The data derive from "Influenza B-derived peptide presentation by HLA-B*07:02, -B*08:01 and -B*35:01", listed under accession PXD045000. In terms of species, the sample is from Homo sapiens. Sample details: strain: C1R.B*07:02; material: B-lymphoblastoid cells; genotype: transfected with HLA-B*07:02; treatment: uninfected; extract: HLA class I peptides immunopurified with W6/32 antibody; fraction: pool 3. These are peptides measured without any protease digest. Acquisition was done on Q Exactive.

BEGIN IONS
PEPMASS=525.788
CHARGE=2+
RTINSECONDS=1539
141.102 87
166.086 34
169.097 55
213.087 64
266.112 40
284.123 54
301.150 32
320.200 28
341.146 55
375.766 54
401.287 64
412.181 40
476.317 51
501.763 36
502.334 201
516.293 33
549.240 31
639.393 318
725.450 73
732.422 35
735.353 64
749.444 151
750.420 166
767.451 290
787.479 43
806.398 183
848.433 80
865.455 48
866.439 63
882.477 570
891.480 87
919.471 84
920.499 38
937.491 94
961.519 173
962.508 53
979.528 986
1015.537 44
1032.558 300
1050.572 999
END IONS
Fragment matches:
  401.287 y3 +RLL
  502.334 y4 +T
  639.393 y5 +H
  320.200 y5^2
  767.451 y6 +Q
  882.477 y7 +D
  979.528 y8 +P
  169.097 b2 +AP
  284.123 b3 +D
  412.181 b4 +Q
  549.240 b5 +H
  919.471 b8 +TRL
  749.444 y6-H2O
  750.420 y6-NH3
  865.455 y7-NH3
  961.519 y8-H2O
  962.508 y8-NH3
  266.112 b3-H2O
  141.102 a2
  891.480 a8
  1050.572 parent
  213.087 internal PD
  341.146 internal PDQ
  735.353 internal PDQHTR
Likeliest peptide: APDQHTRLL (confident, 99%)
Share of listed intensity explained: 80%
Source protein: Fanconi anemia group A protein (FANCA, O15360)
Location: 1323-1331
Order not shown by the fragments: R7-L8